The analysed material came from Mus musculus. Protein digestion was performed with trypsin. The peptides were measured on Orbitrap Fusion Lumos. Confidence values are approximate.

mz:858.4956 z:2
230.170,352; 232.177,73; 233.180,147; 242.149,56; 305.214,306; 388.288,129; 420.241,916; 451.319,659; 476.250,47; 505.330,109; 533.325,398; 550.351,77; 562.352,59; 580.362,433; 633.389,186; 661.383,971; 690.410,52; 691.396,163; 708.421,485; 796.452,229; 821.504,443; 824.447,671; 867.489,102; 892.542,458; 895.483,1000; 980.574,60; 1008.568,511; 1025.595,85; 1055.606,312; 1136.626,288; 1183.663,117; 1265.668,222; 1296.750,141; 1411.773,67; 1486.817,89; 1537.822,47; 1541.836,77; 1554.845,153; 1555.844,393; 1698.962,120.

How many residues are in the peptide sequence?
The peptide has 9 residues.

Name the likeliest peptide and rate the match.
(+304.21)-DLQYALQEK(+304.21)
How sure: almost certain

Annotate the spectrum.
242.149  internal LQ
305.214  whole tag
420.241  b1
451.319  y1
476.250  internal LQYA
505.330  a2
533.325  b2
562.352  y2-H2O
580.362  y2
633.389  a3
661.383  b3
690.410  y3-H2O
691.396  y3-NH3
708.421  y3
796.452  a4
821.504  y4
824.447  b4
867.489  a5
892.542  y5
895.483  b5
980.574  a6
1008.568  b6
1055.606  y6
1136.626  b7
1183.663  y7
1265.668  b8
1296.750  y8